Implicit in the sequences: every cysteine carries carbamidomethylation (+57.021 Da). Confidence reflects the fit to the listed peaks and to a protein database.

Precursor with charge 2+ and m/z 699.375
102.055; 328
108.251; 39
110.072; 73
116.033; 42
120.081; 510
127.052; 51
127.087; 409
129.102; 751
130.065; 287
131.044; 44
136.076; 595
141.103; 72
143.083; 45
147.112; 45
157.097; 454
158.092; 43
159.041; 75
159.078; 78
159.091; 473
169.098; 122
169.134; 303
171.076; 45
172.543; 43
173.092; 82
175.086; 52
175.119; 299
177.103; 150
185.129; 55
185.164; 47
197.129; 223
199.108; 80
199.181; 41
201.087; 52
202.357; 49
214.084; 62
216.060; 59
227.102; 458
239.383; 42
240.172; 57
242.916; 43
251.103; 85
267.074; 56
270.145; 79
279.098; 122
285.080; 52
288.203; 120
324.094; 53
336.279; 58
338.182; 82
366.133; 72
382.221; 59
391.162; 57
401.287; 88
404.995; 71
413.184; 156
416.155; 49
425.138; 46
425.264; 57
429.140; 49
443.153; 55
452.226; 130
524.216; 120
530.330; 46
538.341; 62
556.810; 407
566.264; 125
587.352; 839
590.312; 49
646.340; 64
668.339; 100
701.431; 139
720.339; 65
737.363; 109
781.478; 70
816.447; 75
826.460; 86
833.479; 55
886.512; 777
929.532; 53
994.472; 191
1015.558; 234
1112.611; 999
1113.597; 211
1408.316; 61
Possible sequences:
- GVEPEWLGELLR, probability 99%
Elemental formula: C64H100N16O19; Monoisotopic mass: 1396.7351 Da; Intensity explained: 49%; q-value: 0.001; Neutral mass: 1396.735 Da
Fragment assignments: 102.055 = E immonium, 129.102 = a2+, 157.097 = b2+, 158.092 = y1-NH3+, 159.091 = W immonium, 175.119 = y1+, 199.108 = internal EP-CO, 227.102 = internal EP, 288.203 = y2+, 401.287 = y3+, 413.184 = internal PEW, 530.330 = y4+, 556.810 = y9++, 587.352 = y5+, 886.512 = y7+, 1015.558 = y8+, 1112.611 = y9+

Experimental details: This sample is of Pseudomonas aeruginosa BWHPSA046 origin. Protease: trypsin. Acquisition instrument: Q Exactive Plus. Processing: isotope clusters collapsed and converted to charge 1; other peaks left as measured.